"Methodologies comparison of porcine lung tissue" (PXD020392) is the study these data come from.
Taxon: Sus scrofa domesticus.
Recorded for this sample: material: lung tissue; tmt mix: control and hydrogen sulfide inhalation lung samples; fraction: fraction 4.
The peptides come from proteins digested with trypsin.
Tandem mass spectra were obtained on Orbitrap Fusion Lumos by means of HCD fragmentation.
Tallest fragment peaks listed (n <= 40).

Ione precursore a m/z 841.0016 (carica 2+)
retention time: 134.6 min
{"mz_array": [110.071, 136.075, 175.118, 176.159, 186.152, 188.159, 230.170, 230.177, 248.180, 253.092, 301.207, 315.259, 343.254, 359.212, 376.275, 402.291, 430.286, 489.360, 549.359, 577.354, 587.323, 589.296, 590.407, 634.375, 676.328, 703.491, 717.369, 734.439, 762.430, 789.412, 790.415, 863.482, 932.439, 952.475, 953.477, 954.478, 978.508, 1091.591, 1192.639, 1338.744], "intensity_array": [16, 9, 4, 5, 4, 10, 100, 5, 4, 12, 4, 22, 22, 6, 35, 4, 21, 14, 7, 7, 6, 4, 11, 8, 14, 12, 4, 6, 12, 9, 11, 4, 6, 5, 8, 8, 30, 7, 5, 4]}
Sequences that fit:
* [+229.1629]-ISFGQTDLTIK[+229.1629], very high, 99%
Modifications: a TMT 6/10/11-plex tag on the N-terminus and a TMT 6/10/11-plex tag on K11; Elemental formula: C71[13C]8H131N15[15N]2O22; Mass error: +1.4 ppm; Cleavages seen: 10 of 10; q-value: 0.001; Observed mass: 1679.989 Da; Peptide ends: one end was not made by the enzyme; Order not shown by the fragments: none
Fragment assignments:
* 230.170 = cleaved tag
* 376.275 = y1
* 978.508 = b7
* 343.254 = b1
* 315.259 = a1
* 430.286 = b2
* 489.360 = y2
* 703.491 = y4
* 762.430 = b5
* 590.407 = y3
* 634.375 = b4
* 577.354 = b3
* 549.359 = a3
* 1091.591 = b8
* 734.439 = a5
* 1192.639 = b9
* 402.291 = a2
* 863.482 = b6
* 1338.744 = y10